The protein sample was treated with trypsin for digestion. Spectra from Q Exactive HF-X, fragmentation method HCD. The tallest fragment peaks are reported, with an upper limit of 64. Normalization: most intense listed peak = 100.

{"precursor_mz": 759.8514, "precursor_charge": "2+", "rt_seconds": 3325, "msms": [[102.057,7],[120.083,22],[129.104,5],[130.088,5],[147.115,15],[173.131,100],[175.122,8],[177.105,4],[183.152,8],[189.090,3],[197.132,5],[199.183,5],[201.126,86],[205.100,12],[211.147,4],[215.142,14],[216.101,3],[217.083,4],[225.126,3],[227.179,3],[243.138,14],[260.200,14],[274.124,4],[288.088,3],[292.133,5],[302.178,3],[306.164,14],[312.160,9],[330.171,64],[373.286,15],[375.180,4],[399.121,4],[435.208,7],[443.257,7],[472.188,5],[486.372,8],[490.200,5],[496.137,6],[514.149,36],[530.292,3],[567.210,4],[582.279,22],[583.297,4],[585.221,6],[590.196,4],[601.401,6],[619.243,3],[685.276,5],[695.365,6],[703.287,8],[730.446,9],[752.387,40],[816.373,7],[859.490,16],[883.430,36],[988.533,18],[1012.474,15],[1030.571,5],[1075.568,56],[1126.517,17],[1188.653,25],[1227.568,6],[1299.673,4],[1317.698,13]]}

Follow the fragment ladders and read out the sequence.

With a charge of 2+, the precursor at m/z 759.8514 amounts to 1517.688 Da as a neutral molecule.

y ions read from the C-terminal end; the starting point is water plus a proton (19.018):
y1 175.122: +156.104 = R
y2 306.164: +131.042 = M
y3 435.208: +129.044 = E
y4 582.279: +147.071 = F
y5 695.365: +113.086 = L/I
y6 752.387: +57.022 = G
y7 883.430: +131.043 = M
y8 1012.474: +129.044 = E
y9 1126.517: +114.043 = N
y10 1227.568: +101.051 = T
Difference between MH+ and the last y ion: 291.13 = a gap that fits Q + Y (order open)

b ladder (N-terminus first), start = proton (1.007):
b2 205.100: +204.093 = a gap that fits F + G (order open)
b3 292.133: +87.033 = S

Combined: [204.093 Da]STNEMGLFEMR. These steps give only the mass of each gap. Mass does not tell L from I, so L stands for either.

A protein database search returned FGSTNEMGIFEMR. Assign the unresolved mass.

204.093 = FG (calculated 204.090)
Calculated mass 1517.664 Da; observed 1517.688 Da.

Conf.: 0.99
Fragment matches:
E immonium: 102.057
F immonium: 120.083
y1: 175.122
a2: 177.105
b2: 205.100
b3-H2O: 274.124
b3: 292.133
y2: 306.164
y3: 435.208
b5-NH3: 490.200
y4: 582.279
b6-NH3: 619.243
y5: 695.365
y6: 752.387
y7: 883.430
y8: 1012.474
y9: 1126.517
y10: 1227.568
Probable second peptide in the scan: SLELSEEEDIILK (2+), giving y1 147.115, b2 201.126, y2 260.200, b3 330.171, y3 373.286, b4 443.257, y4 486.372, b5 530.292, y5 601.401, y6 730.446, y7 859.490, y8 988.533, y9 1075.568, y10 1188.653, y11 1317.698